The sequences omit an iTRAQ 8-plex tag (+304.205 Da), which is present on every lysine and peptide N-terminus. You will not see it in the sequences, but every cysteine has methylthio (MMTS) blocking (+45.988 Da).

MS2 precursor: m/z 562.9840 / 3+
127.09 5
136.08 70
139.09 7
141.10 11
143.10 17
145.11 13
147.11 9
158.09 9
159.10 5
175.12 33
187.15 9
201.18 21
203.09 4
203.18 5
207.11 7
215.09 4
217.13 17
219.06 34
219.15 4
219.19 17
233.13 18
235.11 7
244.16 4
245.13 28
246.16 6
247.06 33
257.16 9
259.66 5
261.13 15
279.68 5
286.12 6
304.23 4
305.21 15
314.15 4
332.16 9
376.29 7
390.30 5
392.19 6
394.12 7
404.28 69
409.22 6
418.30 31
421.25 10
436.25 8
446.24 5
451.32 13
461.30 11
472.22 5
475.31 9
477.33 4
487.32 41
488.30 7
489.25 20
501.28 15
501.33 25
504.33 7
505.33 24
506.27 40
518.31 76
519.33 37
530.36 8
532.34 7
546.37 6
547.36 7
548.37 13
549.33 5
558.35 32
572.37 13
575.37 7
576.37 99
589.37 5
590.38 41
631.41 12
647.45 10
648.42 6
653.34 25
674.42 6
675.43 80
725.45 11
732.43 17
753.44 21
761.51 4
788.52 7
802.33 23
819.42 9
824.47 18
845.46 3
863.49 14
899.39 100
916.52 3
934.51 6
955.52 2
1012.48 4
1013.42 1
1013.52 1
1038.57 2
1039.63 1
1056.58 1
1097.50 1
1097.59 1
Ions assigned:
- 175.12: y1
- 421.25: y3
- 518.31: y4
- 259.66: y4++
- 732.43: y6
- 863.49: y7
- 934.51: y8
- 1097.59: y9
- 418.30: b1
- 590.38: b3
- 753.44: b4
- 824.47: b5
- 955.52: b6
- 1056.58: b7
- 158.09: y1-NH3
- 257.16: y2-NH3
- 501.28: y4-NH3
- 845.46: y7-H2O
- 916.52: y8-H2O
- 501.33: b2-H2O
- 572.37: b3-H2O
- 1038.57: b7-H2O
- 390.30: a1
- 725.45: a4
- 136.08: imm(Y)
Sequences that fit:
* LTAYAMTIPFVR: 90%
Mass error: -10.6 ppm; Intensity explained: 28%; Bonds covered: 9 of 11; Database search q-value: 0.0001; Protein: Trifunctional enzyme subunit alpha, mitochondrial (HADHA, P40939); Location: 268-279; Protein's organism: Homo sapiens; Residues whose order the peaks leave open: T2-A3, F10-V11

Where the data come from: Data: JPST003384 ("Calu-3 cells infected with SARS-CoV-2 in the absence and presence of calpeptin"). Taxon: Homo sapiens. Sample conditions: strain: Calu-3; material: cells. The peptides result from digestion with trypsin. Instrument used: TripleTOF 5600.